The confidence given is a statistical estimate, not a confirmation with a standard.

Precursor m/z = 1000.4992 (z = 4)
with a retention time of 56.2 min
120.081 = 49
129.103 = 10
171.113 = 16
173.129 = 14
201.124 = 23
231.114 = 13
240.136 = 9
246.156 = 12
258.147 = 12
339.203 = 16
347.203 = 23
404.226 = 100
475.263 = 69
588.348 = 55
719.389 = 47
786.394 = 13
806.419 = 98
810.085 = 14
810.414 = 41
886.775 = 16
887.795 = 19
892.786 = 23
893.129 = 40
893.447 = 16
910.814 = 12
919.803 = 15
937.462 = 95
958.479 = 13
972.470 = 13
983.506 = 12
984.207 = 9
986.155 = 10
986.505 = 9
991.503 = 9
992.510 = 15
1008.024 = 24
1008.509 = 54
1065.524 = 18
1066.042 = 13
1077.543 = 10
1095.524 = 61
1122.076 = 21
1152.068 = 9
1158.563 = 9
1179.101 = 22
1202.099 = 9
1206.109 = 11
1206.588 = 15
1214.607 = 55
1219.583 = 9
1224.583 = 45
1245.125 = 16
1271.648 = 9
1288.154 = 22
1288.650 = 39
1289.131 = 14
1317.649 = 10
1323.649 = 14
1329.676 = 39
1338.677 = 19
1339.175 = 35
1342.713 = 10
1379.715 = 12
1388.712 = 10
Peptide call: VASVSWDQVKQIAEDKMVDLNAFTVESAMSMIAGTAR 99%
Calculated mass: 3997.9588 Da | Precursor error: +2.2 ppm | Explained intensity: 75% | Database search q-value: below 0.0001 | Protein: Large ribosomal subunit protein uL11 (rplK, F0RA34) | Location: 97-133 | Order taken from the database: V1-A2, V4-V9, K10-M17, A36-R37
Fragment ions:
y2	246.16
y3	347.20
y4	404.23
y5	475.26
y6	588.35
y7	719.39
y8	806.42
y9	937.46
y10	1008.51
y11	1095.52
y12	1224.58
y13	1323.65
y15++	786.39
b2	171.11
b3	258.15
b9	972.47
b17++	958.48
b18++	1008.02
b19++	1065.52
b20++	1122.08
b21++	1179.10
b22++	1214.61
b22+++	810.09
b23++	1288.15
b24++	1338.68
b24+++	892.79
b3-H2O	240.14
b4-H2O	339.20
b22-NH3++	1206.11
b24-H2O++	1329.68
b25-NH3++	1379.72
internal TV-CO	173.13
internal TV	201.12
immonium F	120.08
b23++ 13C	1288.65
b24++ 13C	1339.18

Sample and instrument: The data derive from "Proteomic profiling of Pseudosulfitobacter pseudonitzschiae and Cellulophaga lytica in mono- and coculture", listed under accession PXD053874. Organisms in this study: Cellulophaga lytica and Pseudosulfitobacter pseudonitzschiae. Sample conditions: material: cells from agar colonies; medium: RMAR agar (1.2% agar). The digestion used trypsin. MS instrument: Orbitrap Exploris 480 | fragmentation: HCD.